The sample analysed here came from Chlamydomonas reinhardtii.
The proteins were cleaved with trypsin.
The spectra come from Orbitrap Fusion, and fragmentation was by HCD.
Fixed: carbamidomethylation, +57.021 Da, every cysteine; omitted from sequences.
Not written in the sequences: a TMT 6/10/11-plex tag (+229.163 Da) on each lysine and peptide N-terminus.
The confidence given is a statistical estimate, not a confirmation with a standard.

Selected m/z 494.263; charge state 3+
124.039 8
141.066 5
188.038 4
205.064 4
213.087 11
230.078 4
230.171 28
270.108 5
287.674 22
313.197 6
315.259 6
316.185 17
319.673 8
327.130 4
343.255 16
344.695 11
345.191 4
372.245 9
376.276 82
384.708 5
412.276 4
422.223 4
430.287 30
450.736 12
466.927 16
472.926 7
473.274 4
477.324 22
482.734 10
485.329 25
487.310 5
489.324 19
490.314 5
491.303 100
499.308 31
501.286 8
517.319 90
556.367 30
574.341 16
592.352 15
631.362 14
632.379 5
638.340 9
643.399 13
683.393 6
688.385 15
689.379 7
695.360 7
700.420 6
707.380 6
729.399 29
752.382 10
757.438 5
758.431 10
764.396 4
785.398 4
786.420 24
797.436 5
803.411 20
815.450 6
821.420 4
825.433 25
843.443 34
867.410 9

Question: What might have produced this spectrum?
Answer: LSSPN(deam)GGM(ox)DK (firm)

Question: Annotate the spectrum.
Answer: 205.06 GM(ox) internal, 213.09 PN(deam) internal, 230.08 N(deam)GG internal, 230.17 intact tag, 270.11 PN(deam)G internal, 287.67 y3-CH4SO^2, 315.26 a1, 319.67 y3^2, 327.13 PN(deam)GG internal, 343.26 b1, 376.28 y1, 412.28 b2-H2O, 430.29 b2, 450.74 y7-CH4SO^2, 472.93 precursor-CH4SO^3, 482.73 y7^2, 489.32 a3, 491.30 y2, 499.31 b3-H2O, 517.32 b3, 574.34 y3-CH4SO, 631.36 y4-CH4SO, 638.34 y3, 688.39 y5-CH4SO, 695.36 y4, 729.40 b5, 752.38 y5, 786.42 b6, 803.41 y6-CH4SO, 815.45 a7, 825.43 b7-H2O, 843.44 b7, 867.41 y6

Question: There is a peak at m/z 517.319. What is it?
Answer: Peak at m/z 517.319, assigned b3: the first 3 residues (LSS), charge 1+.

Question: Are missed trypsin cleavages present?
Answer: None.

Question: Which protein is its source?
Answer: 60S ribosomal protein L7 (CHLRE_12g537800v5, A0A2K3D598), residues 204 to 213.